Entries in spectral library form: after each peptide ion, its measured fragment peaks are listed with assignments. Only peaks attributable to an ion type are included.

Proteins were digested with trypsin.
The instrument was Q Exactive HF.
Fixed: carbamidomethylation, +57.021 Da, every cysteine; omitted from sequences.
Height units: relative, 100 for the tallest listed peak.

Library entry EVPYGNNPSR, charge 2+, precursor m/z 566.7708
102.06 26 a1
136.08 40 imm Y
175.12 35 y1
201.12 79 a2
211.11 11 b2-H2O
229.12 16 b2
233.13 57 PY-CO internal
261.12 18 PY internal
342.18 3 y3-NH3
359.20 17 y3
404.19 3 y7^2
444.20 3 y8-NH3^2
452.72 100 y8^2
473.25 3 y4
587.29 4 y5
644.31 60 y6
807.37 36 y7
904.42 44 y8
Probability correct: 99%

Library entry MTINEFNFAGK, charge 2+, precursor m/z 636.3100
104.05 38 imm M
120.08 100 imm F
129.10 70 y1-H2O
147.11 41 y1
204.13 18 y2
205.10 28 a2
215.08 25 b2-H2O
228.13 19 IN internal
233.09 24 b2
244.09 13 NE internal
262.12 11 FN internal
275.17 17 y3
328.17 8 b3-H2O
357.18 3 INE internal
409.18 2 FNF internal
422.24 12 y4
460.22 1 b4
511.25 1 y9-H2O^2
519.26 3 y5-NH3
536.28 9 y5
683.35 14 y6
812.39 11 y7
909.41 5 y8-NH3
926.44 23 y8
1039.52 8 y9
1140.56 3 y10
Probability correct: 99%

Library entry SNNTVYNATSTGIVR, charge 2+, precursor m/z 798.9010
136.08 7 imm Y
173.13 3 TV-CO internal
175.12 14 y1
201.12 3 TV internal
202.08 19 b2
274.19 3 y2
297.16 4 NTV-H2O internal
299.10 4 b3-NH3
315.17 2 NTV internal
316.12 8 b3
399.16 32 b4-H2O
417.17 16 b4
444.29 3 y4
498.23 17 b5-H2O
516.24 3 b5
545.34 3 y5
632.37 12 y6
733.42 19 y7
804.46 15 y8
918.50 39 y9
1064.54 3 y10-NH3
1081.56 100 y10
1180.63 24 y11
1281.68 7 y12
Probability correct: 99%